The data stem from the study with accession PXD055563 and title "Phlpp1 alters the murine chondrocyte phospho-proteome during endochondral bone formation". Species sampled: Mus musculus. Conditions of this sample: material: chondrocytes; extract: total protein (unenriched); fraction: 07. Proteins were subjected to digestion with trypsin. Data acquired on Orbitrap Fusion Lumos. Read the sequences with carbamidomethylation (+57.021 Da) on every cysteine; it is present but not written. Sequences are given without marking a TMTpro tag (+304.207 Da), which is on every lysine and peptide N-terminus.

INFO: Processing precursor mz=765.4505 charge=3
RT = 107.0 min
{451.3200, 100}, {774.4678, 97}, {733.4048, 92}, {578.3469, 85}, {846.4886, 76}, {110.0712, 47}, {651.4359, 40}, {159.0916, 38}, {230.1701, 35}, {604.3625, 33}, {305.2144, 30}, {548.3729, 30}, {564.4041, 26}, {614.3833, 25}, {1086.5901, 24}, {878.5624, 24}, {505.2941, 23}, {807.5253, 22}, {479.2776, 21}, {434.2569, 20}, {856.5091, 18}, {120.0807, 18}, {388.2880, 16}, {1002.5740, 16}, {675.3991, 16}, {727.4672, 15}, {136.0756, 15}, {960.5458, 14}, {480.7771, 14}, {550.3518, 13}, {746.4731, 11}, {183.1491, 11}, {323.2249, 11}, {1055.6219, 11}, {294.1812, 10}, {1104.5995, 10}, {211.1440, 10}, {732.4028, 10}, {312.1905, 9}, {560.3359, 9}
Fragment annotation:
451.32	y_1
564.40	y_2
651.44	y_3
807.53	y_5
878.56	y_6
479.28	b_2
578.35	b_3
675.40	b_4
774.47	b_5
960.55	b_6
1104.60	b_8
560.34	b_3-H2O
1086.59	b_8-H2O
550.35	a_3
746.47	a_5
159.09	imm. W
305.21	whole tag
Suggested sequence: SSVPVWSGVNVAGVSLK [very strong]
Calculated monoisotopic mass: 2293.3291 Da
Precursor mass error: +0.2 ppm
Matched intensity: 51%
Backbone bonds with an ion: 11 of 16
From protein: L-lactate dehydrogenase A chain (Ldha, P06151)
Organism: Mus musculus
Observed mass: 2293.330 Da
Specificity: one end was not made by the enzyme
Order not fixed by the main ion series: S1-S2, S7-G8, V9-V11, G13-V14